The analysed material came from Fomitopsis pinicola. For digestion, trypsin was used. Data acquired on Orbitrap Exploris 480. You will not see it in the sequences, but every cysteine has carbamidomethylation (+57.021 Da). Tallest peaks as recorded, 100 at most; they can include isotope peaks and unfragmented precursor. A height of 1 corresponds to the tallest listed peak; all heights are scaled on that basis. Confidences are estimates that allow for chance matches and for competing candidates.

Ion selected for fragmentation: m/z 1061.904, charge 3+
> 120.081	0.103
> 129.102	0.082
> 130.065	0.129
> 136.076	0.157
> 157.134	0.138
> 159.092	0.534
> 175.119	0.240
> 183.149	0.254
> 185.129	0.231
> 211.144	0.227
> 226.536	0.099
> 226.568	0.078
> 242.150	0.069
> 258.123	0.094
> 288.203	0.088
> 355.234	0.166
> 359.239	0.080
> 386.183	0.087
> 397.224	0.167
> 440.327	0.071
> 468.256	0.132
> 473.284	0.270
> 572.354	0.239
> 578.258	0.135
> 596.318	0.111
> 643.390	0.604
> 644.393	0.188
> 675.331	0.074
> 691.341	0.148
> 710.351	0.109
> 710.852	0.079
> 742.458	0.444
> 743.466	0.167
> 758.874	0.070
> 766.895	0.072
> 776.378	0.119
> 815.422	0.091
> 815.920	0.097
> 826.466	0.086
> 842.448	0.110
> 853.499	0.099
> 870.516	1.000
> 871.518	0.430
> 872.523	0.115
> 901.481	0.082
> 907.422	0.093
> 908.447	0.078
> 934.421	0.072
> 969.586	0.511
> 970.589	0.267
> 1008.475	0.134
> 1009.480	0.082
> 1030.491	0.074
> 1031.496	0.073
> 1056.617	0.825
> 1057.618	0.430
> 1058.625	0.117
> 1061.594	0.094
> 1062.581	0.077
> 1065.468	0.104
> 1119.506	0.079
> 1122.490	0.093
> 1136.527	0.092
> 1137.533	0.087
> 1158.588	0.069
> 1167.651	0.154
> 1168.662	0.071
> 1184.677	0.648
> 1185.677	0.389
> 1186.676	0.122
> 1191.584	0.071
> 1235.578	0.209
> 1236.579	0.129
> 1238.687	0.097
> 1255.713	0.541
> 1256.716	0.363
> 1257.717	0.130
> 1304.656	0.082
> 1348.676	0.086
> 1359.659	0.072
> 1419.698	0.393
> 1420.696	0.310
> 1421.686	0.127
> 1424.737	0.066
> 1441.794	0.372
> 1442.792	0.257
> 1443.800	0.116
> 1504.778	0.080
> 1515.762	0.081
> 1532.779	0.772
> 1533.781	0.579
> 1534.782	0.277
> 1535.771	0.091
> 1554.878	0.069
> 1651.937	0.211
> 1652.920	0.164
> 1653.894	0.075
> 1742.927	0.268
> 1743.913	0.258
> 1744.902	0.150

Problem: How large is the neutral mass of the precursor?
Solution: 3182.690 Da, calculated as (m/z − 1.00728) × 3.

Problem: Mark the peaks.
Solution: 175.119 y1, 288.203 y2, 359.239 y3, 473.284 y4, 572.354 y5, 643.390 y6, 742.458 y7, 870.516 y8, 969.586 y9, 1056.617 y10, 1184.677 y11, 1255.713 y12, 1441.794 y13, 1554.878 y14, 1651.937 y15, 826.466 y15^2, 185.129 b2, 355.234 b4, 842.448 b8, 1191.584 b11, 1419.698 b13, 710.351 b13^2, 1532.779 b14, 766.895 b14^2, 815.422 b15^2, 1742.927 b16, 1167.651 y11-17, 1238.687 y12-17, 1515.762 b14-17, 157.134 a2, 1504.778 a14, 183.149 internal IP-28, 211.144 internal IP, 258.123 internal WA, 386.183 internal WAQ, 397.224 internal PIW, 578.258 internal PHDLD, 596.318 internal PIWAQ, 691.341 internal PHDLDI, 159.092 immonium W, 644.393 y6 M+1, 710.852 b13^2 M+1, 743.466 y7 M+1, 815.920 b15^2 M+1, 871.518 y8 M+1, 872.523 y8 M+2, 970.589 y9 M+1, 1057.618 y10 M+1, 1058.625 y10 M+2, 1168.662 y11-17 M+1, 1185.677 y11 M+1, 1186.676 y11 M+2, 1256.716 y12 M+1, 1257.717 y12 M+2, 1420.696 b13 M+1, 1442.792 y13 M+1, 1443.800 y13 M+2, 1533.781 b14 M+1, 1534.782 b14 M+2

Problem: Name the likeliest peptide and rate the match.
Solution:
#1 ALLGLMNEPHDLDIPIWAQSVQVAVNAIR | 0.99

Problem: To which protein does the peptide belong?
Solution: cellulase (FOMPIDRAFT_115275, S8EA11, Fomitopsis schrenkii), residues 151 to 179.